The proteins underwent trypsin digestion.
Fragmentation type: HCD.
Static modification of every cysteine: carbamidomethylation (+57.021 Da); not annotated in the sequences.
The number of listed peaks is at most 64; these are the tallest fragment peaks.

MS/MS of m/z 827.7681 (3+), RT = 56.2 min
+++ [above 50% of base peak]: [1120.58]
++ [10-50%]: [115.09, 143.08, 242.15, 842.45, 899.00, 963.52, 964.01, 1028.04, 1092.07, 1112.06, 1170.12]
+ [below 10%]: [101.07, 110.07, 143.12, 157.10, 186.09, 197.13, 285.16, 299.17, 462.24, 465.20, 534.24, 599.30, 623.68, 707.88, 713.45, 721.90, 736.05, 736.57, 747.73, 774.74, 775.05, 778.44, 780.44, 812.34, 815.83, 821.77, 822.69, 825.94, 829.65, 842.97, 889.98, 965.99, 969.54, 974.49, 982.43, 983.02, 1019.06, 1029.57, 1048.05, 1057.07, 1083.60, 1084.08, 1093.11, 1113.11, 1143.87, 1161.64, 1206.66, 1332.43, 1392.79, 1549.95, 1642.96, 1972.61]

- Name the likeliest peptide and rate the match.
  * AAVGQEEIQLRLAQFVEHWEK | 99%

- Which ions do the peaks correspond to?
  101.07: Q immonium, 110.07: H immonium, 115.09: a_2, 143.08: b_2, 157.10: internal VG, 186.09: internal GQ, 242.15: b_3, 285.16: internal VGQ, 299.17: b_4, 462.24: y_3, 599.30: y_4, 821.77: prec-18^3, 842.45: y_13^2, 889.98: y_14-18^2, 899.00: y_14^2, 963.52: y_15^2, 974.49: y_7, 1028.04: y_16^2, 1092.07: y_17^2, 1112.06: y_18-17^2, 1120.58: y_18^2, 1170.12: y_19^2

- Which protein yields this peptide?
  Spectrin alpha chain, erythrocytic 1 (SPTA1, P02549), residues 1783 to 1803.

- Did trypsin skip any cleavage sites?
  1, located after R11.

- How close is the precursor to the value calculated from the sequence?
  The deviation from the calculated m/z of 827.7677 is +0.5 ppm.

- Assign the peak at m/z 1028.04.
  m/z 1028.04 = y_16^2; the last 16 residues (EEIQLRLAQFVEHWEK), charge 2+.